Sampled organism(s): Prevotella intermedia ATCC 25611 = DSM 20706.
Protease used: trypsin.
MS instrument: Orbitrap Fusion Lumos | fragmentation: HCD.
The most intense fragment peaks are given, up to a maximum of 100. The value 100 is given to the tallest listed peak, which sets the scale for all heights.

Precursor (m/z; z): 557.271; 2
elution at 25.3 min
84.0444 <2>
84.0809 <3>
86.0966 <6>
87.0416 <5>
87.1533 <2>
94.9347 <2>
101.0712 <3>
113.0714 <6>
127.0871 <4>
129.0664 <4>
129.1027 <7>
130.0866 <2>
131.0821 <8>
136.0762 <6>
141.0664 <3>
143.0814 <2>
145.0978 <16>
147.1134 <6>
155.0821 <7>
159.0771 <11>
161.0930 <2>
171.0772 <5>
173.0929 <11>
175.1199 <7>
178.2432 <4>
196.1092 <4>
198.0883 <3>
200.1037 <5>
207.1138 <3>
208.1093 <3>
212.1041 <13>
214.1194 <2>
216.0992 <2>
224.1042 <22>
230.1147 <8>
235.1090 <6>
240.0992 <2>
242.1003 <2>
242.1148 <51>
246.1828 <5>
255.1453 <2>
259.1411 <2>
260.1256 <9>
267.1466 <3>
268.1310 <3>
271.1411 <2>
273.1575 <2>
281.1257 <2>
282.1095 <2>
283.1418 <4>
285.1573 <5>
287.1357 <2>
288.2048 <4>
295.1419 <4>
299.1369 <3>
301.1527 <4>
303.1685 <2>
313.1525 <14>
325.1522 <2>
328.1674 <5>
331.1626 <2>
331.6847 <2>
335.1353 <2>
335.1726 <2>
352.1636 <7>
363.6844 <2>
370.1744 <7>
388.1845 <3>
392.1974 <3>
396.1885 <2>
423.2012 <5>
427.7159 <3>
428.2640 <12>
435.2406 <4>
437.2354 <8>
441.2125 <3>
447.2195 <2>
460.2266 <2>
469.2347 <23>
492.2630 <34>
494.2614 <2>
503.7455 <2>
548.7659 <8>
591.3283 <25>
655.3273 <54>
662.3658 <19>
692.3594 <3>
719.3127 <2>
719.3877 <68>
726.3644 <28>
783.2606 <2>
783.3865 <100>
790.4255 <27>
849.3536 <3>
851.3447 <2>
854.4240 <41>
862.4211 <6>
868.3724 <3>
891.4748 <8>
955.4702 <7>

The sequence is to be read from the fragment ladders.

Converting the precursor at m/z 557.271 (2+) to neutral mass gives 1112.527 Da.

Here is the y series, read from the C-terminus and starting from water plus a proton (19.018):
y1 175.1199: +156.1021 = R
y2 288.2048: +113.0849 = L/I
y3 435.2406: +147.0358 = M(+15.99)
y4 492.2630: +57.0224 = G
y5 655.3273: +163.0643 = Y
y6 726.3644: +71.0371 = A
y7 783.3865: +57.0221 = G
y8 854.4240: +71.0375 = A
y9 955.4702: +101.0462 = T
Delta mass, final y ion to intact peptide (MH+): 158.06 = tentatively A + S, or G + T, order unknown

Reading the b ions from the N-terminus, with a proton (1.007) as the start:
b2 159.0771: +158.0698 = tentatively A + S, or G + T, order unknown
b3 260.1256: +101.0485 = T
b4 331.1626: +71.0370 = A
b5 388.1845: +57.0219 = G

Partial sequence: (158.0698 Da)TAGAYGM[+15.9949]LR. I and L are not distinguished.

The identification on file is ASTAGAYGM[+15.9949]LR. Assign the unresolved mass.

158.0698 Da is AS, whose residues add up to 158.069.
Peptide mass: 1112.528 Da (calculated).

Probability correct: 99%
Labelled peaks: y7 at 783.3865, y7-CH4SO at 719.3877, y5 at 655.3273, b3-H2O at 242.1148, y8 at 854.4240, y4 at 492.2630, y6 at 726.3644, y8-CH4SO at 790.4255, y5-CH4SO at 591.3283, y9-H2O++ at 469.2347, y6-CH4SO at 662.3658, int TA-CO at 145.0978, b4-H2O at 313.1525, int TAG-H2O at 212.1041, y4-CH4SO at 428.2640, int TA at 173.0929, b2 at 159.0771, b3 at 260.1256, parent-NH3++ at 548.7659, int TAG at 230.1147, y9-CH4SO at 891.4748, a2 at 131.0821, y9 at 955.4702, y1 at 175.1199, int TA-H2O at 155.0821, b5-H2O at 370.1744, imm(Y) at 136.0762, int AY at 235.1090, imm(L/I) at 86.0966, int AGA at 200.1037, y5++ at 328.1674, int AG at 129.0664, y3 at 435.2406, y2 at 288.2048, int TAGA at 301.1527, y8++ at 427.7159, b2-H2O at 141.0664, b6-H2O at 441.2125, b5 at 388.1845, int AG-CO at 101.0712, y7++ at 392.1974, int AY-CO at 207.1138, a4 at 303.1685, y6++ at 363.6844, b4 at 331.1626, y6-CH4SO++ at 331.6847